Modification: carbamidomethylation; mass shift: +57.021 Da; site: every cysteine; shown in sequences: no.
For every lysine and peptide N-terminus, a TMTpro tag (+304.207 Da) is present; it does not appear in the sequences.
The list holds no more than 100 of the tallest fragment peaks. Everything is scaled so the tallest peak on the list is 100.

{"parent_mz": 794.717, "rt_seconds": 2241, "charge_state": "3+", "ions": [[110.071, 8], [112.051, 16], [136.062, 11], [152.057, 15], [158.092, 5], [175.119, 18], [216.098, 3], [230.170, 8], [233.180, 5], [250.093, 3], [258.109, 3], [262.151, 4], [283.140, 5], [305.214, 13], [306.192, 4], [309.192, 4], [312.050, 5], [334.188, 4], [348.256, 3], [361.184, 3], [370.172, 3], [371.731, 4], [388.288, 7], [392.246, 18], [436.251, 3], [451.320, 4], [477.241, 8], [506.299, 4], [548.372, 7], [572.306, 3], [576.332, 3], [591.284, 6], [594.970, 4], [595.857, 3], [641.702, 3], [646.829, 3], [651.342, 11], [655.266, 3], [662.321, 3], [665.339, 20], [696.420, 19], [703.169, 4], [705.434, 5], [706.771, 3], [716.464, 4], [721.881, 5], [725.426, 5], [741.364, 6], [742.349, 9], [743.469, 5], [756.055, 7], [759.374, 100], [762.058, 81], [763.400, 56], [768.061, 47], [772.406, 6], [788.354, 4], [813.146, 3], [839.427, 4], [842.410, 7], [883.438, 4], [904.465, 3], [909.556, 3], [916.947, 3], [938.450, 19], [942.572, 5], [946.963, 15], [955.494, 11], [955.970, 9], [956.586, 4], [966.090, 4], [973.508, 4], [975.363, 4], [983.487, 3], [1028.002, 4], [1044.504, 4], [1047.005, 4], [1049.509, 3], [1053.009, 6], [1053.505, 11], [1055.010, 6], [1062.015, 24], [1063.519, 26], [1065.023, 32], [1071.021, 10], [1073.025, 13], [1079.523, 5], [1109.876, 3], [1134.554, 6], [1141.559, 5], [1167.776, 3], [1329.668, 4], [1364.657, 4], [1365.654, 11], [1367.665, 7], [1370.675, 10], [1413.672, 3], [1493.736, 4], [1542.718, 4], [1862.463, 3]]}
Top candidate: SPPREGSQGELT[Phospho]PANSQSR
Posterior probability: 0.99
Other contenders: nothing close
Mods: phosphorylation on T12 | Calculated monoisotopic mass: 2381.1297 Da | Share of listed intensity explained: 45% | Protein's organism: Homo sapiens | Neutral mass: 2381.129 Da | Order taken from the database: P2-R4, G6-Q8, G9-E10, S16-Q17
Fragment ions: 759.374 = y(7) | 762.058 = parent-H3PO4+++ | 763.400 = b(12)-H3PO4++ | 665.339 = b(10)++ | 392.246 = b(1) | 175.119 = y(1) | 946.963 = y(18)-H3PO4++ | 305.214 = whole tag | 955.494 = y(9)-H3PO4 | 742.349 = y(7)-NH3 | 477.241 = y(4) | 842.410 = y(8)-H3PO4 | 591.284 = y(5) | 741.364 = y(7)-H2O | 721.881 = b(11)++ | 725.426 = b(4)-NH3 | 283.140 = internal-PAN | 1141.559 = y(11)-H3PO4 | 158.092 = y(1)-NH3 | 1542.718 = y(15)-H3PO4 | 1329.668 = b(10) | 262.151 = y(2) | 371.731 = b(4)++ | 904.465 = b(15)-H3PO4++ | 370.172 = internal-PANS | 662.321 = y(6) | 572.306 = b(8)++ | 1413.672 = y(14)-H3PO4 | 216.098 = internal-SQ | 436.251 = b(5)++

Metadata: The sample is from Homo sapiens. The peptides come from proteins digested with trypsin. Note that the data were acquired on Orbitrap Fusion Lumos with HCD fragmentation.